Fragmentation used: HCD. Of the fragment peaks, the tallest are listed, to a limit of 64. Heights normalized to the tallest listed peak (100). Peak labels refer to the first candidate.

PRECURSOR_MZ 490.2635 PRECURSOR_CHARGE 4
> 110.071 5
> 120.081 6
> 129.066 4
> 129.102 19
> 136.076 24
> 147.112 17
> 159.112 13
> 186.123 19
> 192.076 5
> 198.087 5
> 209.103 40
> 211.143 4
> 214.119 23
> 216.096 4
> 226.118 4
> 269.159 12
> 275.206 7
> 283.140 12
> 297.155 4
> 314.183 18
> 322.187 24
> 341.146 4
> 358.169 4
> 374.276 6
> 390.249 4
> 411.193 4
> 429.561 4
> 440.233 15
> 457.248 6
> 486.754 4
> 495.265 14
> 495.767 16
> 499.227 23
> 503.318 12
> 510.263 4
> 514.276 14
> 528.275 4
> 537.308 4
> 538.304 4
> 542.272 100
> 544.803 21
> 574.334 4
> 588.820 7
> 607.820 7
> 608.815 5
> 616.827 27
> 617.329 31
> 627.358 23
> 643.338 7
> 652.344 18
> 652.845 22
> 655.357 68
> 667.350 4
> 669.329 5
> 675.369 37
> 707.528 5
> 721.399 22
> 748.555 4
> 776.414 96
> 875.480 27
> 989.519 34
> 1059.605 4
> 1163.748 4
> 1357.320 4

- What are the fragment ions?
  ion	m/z
y1	147.112
y2	275.206
y3	374.276
y4	503.318
y6	675.369
y7	776.414
y8	875.480
y9	989.519
y9++	495.265
y10++	544.803
y12++	616.827
y13++	652.344
b2	209.103
b3	322.187
b5	542.272
b6	655.357
y1-H2O	129.102
y9-NH3++	486.754
y12-H2O++	607.820
y13-H2O++	643.338
a5	514.276
a6	627.358
internal AG	129.066
internal VN-CO	186.123
internal AGS-H2O	198.087
internal VN	214.119
internal AGS	216.096
internal GSVN	358.169
imm(H)	110.071
imm(Y)	136.076
y9++ 13C	495.767
y12++ 13C	617.329
y13++ 13C	652.845

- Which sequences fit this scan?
  AHLYGIAGSVNVTGDEVKK
P(correct): 99%
Other contenders: none close

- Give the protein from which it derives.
  Fructose-1,6-bisphosphatase isozyme 2 (FBP2, O00757), residues 55 to 73.

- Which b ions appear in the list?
  b2, b3, b5 and b6.

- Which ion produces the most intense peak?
  The identity of the m/z 542.272 peak is b5: the first 5 residues (AHLYG), charge 1+.